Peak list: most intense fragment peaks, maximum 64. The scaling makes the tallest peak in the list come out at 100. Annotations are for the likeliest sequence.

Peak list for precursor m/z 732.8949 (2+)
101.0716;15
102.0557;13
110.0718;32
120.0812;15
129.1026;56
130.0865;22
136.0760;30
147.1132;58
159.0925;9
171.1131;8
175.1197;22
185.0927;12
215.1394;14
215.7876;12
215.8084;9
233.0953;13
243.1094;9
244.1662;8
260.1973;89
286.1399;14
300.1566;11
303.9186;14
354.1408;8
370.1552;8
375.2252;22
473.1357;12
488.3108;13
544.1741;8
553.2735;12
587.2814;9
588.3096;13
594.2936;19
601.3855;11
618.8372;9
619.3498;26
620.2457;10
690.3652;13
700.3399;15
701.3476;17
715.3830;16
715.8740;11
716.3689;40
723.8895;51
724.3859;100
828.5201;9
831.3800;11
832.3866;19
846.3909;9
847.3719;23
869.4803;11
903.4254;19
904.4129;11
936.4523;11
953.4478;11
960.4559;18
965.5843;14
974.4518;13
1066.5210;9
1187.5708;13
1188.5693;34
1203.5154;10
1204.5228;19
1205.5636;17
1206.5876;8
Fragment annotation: 147.1132 y1 | 260.1973 y2 | 375.2252 y3 | 488.3108 y4 | 828.5201 y7 | 965.5843 y8 | 243.1094 b2 | 129.1026 y1-H2O | 130.0865 y1-NH3 | 354.1408 b3-NH3 | 620.2457 b5-NH3 | 846.3909 b7-H2O | 847.3719 b7-NH3 | 960.4559 b8-NH3 | 1188.5693 b10-NH3 | 594.2936 b10-H2O^2 | 101.0716 a1 | 723.8895 p-H2O^2 | 724.3859 p-NH3^2 | 102.0557 imm(E) | 110.0718 imm(H)
Likeliest peptide: QNQEHNILLDIK [very high]
Modified residues: none
Molecular formula: C63H105N19O21
Intensity explained: 51%
Cleavages seen: 7 of 11
Protein match: Keratin, type I cytoskeletal 20 (Krt20, Q9D312)
Protein positions: 356-367
Organism: Mus musculus
Neutral mass: 1463.775 Da

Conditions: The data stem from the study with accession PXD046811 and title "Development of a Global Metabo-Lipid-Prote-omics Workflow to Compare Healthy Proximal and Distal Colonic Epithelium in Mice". The sample was taken from Mus musculus. The sample: genotype: wild type; health: healthy. Digestion protease: trypsin. Fragmentation: HCD; instrument: Q Exactive HF-X.